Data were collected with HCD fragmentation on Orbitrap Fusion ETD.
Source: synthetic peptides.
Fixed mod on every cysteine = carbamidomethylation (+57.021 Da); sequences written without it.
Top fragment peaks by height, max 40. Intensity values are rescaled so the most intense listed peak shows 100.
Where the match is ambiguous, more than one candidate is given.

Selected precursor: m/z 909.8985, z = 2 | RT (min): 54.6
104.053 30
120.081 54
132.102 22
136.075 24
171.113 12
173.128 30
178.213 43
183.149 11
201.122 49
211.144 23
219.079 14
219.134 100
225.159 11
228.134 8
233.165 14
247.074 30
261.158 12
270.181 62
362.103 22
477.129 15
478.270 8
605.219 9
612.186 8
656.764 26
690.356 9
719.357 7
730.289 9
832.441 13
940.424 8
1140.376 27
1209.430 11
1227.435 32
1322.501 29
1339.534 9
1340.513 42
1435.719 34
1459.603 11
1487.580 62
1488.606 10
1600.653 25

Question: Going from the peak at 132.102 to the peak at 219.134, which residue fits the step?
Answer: The gap amounts to 87.032; the matching residue is serine (S) at residue mass 87.032.

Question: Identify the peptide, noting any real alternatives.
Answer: MDDDYEAYHSLFLSL (secure)

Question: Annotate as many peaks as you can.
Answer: 132.102 = y1 | 219.134 = y2 | 247.074 = b2 | 362.103 = b3 | 477.129 = b4 | 1227.435 = b10 | 1340.513 = b11 | 1487.580 = b12 | 1600.653 = b13 | 201.122 = y2-H2O | 1209.430 = b10-H2O | 605.219 = b10-H2O(2+) | 1322.501 = b11-H2O | 219.079 = a2 | 1459.603 = a12 | 233.165 = LF-CO internal | 261.158 = LF internal | 104.053 = M immonium | 120.081 = F immonium | 136.075 = Y immonium | 1488.606 = b12 13C